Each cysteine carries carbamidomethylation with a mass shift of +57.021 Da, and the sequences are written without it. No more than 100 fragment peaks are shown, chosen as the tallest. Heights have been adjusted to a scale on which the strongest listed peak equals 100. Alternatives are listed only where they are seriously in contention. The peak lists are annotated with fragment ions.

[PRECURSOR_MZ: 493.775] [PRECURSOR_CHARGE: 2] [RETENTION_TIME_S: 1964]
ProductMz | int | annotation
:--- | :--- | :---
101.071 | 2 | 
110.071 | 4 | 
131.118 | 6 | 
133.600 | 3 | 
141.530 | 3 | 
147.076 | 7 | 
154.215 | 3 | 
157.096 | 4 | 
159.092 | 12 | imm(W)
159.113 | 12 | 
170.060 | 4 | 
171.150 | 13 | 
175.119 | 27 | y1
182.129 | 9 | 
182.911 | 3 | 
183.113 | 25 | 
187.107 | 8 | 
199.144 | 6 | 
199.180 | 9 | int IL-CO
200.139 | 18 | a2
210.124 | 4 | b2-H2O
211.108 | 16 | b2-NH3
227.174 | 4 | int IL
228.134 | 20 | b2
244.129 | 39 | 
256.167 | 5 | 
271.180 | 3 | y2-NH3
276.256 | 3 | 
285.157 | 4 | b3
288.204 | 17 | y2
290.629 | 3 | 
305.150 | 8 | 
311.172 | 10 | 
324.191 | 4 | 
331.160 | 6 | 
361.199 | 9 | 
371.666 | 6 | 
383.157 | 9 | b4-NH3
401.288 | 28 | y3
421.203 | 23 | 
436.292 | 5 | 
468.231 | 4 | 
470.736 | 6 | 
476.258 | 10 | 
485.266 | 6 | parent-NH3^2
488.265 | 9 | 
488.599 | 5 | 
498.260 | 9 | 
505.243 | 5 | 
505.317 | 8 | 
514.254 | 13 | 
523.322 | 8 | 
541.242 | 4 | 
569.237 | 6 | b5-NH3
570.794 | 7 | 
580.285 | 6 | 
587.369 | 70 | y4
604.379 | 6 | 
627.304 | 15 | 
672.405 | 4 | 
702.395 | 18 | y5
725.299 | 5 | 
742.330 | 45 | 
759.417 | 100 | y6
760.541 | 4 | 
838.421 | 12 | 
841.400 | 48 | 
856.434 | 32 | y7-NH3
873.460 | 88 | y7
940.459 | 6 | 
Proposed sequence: LNGDWILR
Reliability: 0.99
PTMs: none; Monoisotopic mass: 985.5345 Da; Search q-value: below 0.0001; Protein match: Cytochrome c-type biogenesis protein CcmF (ccmF, A0A0D8FSX0); Protein's organism: Ferrimicrobium acidiphilum; Neutral mass: 985.535 Da; Residues the ladder does not order: none

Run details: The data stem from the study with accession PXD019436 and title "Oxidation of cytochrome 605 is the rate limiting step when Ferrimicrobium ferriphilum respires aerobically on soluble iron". Organism: Ferrimicrobium acidiphilum DSM 19497. For digestion, trypsin was used. Instrument: Orbitrap Fusion, HCD.